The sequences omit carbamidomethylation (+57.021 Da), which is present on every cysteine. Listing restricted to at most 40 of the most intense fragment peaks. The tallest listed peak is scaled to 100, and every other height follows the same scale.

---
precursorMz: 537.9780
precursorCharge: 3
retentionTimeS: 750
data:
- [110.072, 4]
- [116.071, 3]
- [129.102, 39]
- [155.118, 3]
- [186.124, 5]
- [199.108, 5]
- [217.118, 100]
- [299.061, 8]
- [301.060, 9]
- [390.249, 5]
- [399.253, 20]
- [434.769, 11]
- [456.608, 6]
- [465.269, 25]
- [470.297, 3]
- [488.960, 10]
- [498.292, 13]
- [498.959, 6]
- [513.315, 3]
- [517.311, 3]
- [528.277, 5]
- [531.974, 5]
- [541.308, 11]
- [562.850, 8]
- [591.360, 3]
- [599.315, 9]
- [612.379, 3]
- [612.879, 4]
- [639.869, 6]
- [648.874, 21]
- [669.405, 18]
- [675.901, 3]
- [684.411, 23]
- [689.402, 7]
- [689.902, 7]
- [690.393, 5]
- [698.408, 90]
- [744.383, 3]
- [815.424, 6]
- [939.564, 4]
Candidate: LARAEKKAAGKGDVPT
Match confidence: confident
Close rivals: -
PTMs: none | Formula: C69H122N22O22 | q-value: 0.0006 | Protein match: Large ribosomal subunit protein eL8 (RPL7A, P62424) | Protein positions: 115-130 | Organism: Homo sapiens | Precursor neutral mass: 1610.912 Da | Peptide ends: one end was not made by the enzyme
Fragment annotation: 186.124 int(GK), 199.108 y2-H2O, 217.118 y2, 390.249 b7-H2O(2+), 399.253 b7(2+), 434.769 b8(2+), 470.297 b9(2+), 513.315 a5, 531.974 prec-H2O(3+), 541.308 b5, 562.850 b11(2+), 591.360 b12(2+), 639.869 b13-H2O(2+), 648.874 b13(2+), 669.405 b6, 689.402 b14-H2O(2+), 689.902 b14-NH3(2+), 698.408 b14(2+), 744.383 y8, 815.424 y9, 939.564 b9

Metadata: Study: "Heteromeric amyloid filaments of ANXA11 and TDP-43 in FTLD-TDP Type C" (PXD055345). Origin (species): Homo sapiens. Sample details: material: prefrontal cortex, sarkosyl-insoluble filament extract; clinical group: FTLD-TDP type C; extract: sarkosyl-insoluble, chymotrypsin digest; fraction: 4. The protease here was chymotrypsin. The instrument in this experiment was Q Exactive Plus; ions were fragmented by HCD.